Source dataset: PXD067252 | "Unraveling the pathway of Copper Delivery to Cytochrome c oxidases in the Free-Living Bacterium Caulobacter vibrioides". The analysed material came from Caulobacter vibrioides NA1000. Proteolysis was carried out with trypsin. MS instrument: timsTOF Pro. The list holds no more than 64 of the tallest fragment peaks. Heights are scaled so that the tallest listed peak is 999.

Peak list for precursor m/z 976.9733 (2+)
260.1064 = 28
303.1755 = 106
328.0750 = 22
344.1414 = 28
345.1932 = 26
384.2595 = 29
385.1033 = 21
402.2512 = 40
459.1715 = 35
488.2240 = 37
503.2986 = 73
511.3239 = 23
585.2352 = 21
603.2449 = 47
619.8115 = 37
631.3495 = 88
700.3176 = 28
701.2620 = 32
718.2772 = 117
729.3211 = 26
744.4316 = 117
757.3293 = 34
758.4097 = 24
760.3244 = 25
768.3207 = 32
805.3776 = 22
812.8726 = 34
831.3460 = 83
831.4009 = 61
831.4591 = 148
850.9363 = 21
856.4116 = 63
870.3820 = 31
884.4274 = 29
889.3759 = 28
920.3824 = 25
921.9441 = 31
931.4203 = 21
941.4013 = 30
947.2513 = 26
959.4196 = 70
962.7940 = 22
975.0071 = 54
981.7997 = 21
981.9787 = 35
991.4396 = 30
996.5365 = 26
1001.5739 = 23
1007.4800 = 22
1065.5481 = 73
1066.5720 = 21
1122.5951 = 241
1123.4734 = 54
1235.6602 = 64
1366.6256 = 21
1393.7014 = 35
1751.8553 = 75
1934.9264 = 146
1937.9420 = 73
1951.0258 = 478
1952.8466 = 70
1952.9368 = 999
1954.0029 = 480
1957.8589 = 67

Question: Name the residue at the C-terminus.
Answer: R (arginine).

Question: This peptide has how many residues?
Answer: It contains 19 residues.

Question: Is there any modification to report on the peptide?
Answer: No, none to report.

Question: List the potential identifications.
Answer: AMGLDDDLGAYSLQTVGAR
Assignment confidence: 99%

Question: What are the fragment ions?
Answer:
b3 260.1064
y3 303.1755
y4 402.2512
int. LDDD 459.1715
b5 488.2240
y5 503.2986
b6-H2O 585.2352
b6 603.2449
y6 631.3495
b7 718.2772
y7 744.4316
b8 831.3460
y8 831.4591
b9-H2O 870.3820
a10 931.4203
b10-H2O 941.4013
b10 959.4196
y10 1065.5481
y11 1122.5951
y12 1235.6602
prec 1952.9368